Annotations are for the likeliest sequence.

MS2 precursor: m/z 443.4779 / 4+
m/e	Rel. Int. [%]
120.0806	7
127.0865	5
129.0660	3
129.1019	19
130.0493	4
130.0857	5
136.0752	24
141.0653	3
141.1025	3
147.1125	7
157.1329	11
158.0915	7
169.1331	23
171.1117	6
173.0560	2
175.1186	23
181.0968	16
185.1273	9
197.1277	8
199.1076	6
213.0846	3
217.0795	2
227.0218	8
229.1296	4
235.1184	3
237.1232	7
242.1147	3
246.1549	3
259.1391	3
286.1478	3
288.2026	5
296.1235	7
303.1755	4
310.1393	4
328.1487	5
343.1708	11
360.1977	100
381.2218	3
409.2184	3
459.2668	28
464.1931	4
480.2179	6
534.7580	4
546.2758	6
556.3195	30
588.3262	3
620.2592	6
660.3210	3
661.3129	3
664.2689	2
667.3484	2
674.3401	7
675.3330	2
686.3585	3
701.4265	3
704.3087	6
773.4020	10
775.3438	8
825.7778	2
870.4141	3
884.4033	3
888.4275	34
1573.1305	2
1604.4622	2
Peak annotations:
175.1186 → y1 +R
246.1549 → y2 +A
303.1755 → y3 +G
360.1977 → y4 +G
459.2668 → y5 +V
556.3195 → y6 +P
185.1273 → b2 +IA
409.2184 → b4 +SH
546.2758 → b5 +H
674.3401 → b6 +Q
773.4020 → b7 +V
888.4275 → b8 +D
158.0915 → y1-NH3
229.1296 → y2-NH3
286.1478 → y3-NH3
343.1708 → y4-NH3
667.3484 → y7-H2O
870.4141 → b8-H2O
534.7580 → b10-H2O^2
157.1329 → a2
381.2218 → a4
129.0660 → internal-GA
169.1331 → internal-PV-CO
171.1117 → internal-PT-CO
181.0968 → internal-PT-H2O
197.1277 → internal-PV
199.1076 → internal-PT
213.0846 → internal-DP
310.1393 → internal-PTE-H2O
328.1487 → internal-PTE
480.2179 → internal-HQVD
First choice: IASHHQVDPTEPVGGAR (0.99)
Modifications: none
Chemical formula: C75H119N25O25
Precursor mass error: +0.9 ppm
Matched intensity: 69%
Cleavages seen: 12 of 16
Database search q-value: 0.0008
Species: Homo sapiens
Observed mass: 1769.882 Da
Cleavage: one end was not made by the enzyme
Residues whose order the peaks leave open: I1-A2, S3-H4, P9-E11

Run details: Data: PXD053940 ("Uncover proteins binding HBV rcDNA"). The sample comes from Homo sapiens. Experimental condition: strain: HepG2-NTCP-K7; material: cell extract; time: 5 min; extract: streptavidin bead pull-down, urea elution. Proteins were digested with trypsin. Tandem mass spectra were obtained on Orbitrap Exploris 480 by means of HCD fragmentation.